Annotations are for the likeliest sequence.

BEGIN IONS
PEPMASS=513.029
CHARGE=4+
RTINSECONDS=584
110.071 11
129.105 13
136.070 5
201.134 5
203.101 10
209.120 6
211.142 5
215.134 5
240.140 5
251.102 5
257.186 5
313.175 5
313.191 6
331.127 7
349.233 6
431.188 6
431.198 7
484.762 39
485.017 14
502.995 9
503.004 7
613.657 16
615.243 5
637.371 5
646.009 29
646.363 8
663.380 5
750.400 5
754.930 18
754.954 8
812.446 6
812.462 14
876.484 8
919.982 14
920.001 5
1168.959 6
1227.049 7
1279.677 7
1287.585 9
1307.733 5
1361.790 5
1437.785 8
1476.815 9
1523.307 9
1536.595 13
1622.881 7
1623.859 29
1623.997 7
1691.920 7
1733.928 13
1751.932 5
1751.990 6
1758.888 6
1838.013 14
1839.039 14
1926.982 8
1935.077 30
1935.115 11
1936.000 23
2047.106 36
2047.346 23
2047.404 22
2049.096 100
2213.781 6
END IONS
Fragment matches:
y12 1437.785
y13(2+) 754.930
y14 1623.859
y14(2+) 812.446
y15 1751.932
y15(2+) 876.484
y16(2+) 919.982
y16(3+) 613.657
y17 1936.000
y17(3+) 646.009
y17(4+) 484.762
b2 211.142
y11-NH3 1307.733
y15-H2O 1733.928
precursor 2049.096
int. SQD 331.127
y17(4+) iso1 485.017
Interpretation: IPSQDAISARVYRSKTKE
Confidence: strong
Modifications: none
Theoretical neutral mass: 2048.1015 Da
Cleavages seen: 6 of 17
Neutral mass: 2048.087 Da

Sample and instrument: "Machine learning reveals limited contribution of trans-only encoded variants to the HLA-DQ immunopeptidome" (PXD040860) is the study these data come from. The sample comes from Homo sapiens. The sample: run type: fraction series; strain: IHW09060; material: HLA-homozygous B lymphoblastoid cells; medium: RPMI with 15% fetal bovine serum and sodium pyruvate; extract: HLA-DQ-bound peptides (SPVL3 antibody affinity eluate); fraction: RP-HPLC fraction 18. Data were acquired on peptides that had not been treated with a protease. Instrument for these spectra: TripleTOF 5600.